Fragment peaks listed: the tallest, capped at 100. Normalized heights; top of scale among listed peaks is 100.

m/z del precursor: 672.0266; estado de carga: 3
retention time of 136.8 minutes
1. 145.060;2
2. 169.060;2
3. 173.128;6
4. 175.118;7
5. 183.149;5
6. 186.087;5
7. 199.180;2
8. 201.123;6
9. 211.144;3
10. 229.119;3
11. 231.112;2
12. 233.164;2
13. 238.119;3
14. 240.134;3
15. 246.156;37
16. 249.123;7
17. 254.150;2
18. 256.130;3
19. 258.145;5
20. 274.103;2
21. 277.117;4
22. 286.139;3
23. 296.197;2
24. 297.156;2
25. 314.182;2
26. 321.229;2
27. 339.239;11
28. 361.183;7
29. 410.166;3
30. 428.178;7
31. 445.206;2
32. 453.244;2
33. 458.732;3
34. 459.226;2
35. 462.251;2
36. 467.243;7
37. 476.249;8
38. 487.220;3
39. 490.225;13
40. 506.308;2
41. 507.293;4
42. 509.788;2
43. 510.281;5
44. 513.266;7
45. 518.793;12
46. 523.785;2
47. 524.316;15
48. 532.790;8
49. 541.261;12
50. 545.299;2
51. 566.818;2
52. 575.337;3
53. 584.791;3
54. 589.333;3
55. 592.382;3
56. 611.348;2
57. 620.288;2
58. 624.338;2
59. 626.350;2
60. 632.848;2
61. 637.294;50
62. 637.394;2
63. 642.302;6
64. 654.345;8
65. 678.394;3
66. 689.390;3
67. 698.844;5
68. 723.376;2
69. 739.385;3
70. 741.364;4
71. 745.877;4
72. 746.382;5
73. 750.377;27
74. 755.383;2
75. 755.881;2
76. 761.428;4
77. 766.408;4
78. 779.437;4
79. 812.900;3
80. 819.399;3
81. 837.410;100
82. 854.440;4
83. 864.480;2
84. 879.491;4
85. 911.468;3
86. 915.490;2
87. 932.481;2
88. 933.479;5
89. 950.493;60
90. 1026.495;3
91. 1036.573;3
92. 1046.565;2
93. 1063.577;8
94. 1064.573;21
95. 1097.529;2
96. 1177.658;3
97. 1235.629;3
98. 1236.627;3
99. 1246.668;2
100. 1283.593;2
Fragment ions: 175.118 (y1), 246.156 (y2), 361.183 (y3), 490.225 (y4), 637.294 (y5), 750.377 (y6), 837.410 (y7), 950.493 (y8), 1063.577 (y9), 1235.629 (y10), 745.877 (y13 2+), 186.087 (b2), 314.182 (b3), 524.316 (b5), 678.394 (b7), 779.437 (b8), 476.249 (b9 2+), 1064.573 (b10), 532.790 (b10 2+), 1177.658 (b11), 589.333 (b11 2+), 632.848 (b12 2+), 689.390 (b13 2+), 819.399 (y7-H2O), 932.481 (y8-H2O), 169.060 (b2-NH3), 297.156 (b3-NH3), 506.308 (b5-H2O), 507.293 (b5-NH3), 254.150 (b5-NH3 2+), 761.428 (b8-H2O), 933.479 (b9-H2O), 467.243 (b9-H2O 2+), 1046.565 (b10-H2O), 523.785 (b10-H2O 2+), 1246.668 (b12-H2O), 624.338 (b12-NH3 2+), 911.468 (b17-H2O 2+), 1036.573 (a10), 173.128 (internal IS-CO), 183.149 (internal PL-CO), 201.123 (internal IS), 211.144 (internal PL), 238.119 (internal PGT-H2O), 249.123 (internal FE-CO), 256.130 (internal PGT), 258.145 (internal D[Carbamidomethyl]I-CO), 274.103 (internal TD[Carbamidomethyl]), 277.117 (internal FE), 286.139 (internal D[Carbamidomethyl]I), 339.239 (internal KPL), 428.178 (internal PGTD[Carbamidomethyl]), 541.261 (internal PGTD[Carbamidomethyl]I), 654.345 (internal PGTD[Carbamidomethyl]II), 746.382 (y13 2+ iso1), 1236.627 (y10 iso1)
Sequences that fit:
1. GQKPLPGTD[Carbamidomethyl]IISLFEDAR: 0.90
Formula: C89H144N24O29
Theoretical neutral mass: 2013.0531 Da
Neutral mass: 2013.058 Da

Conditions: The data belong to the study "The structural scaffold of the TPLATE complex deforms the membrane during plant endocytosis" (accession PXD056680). The sample material stems from Arabidopsis thaliana. Enzymatic digestion was performed using trypsin.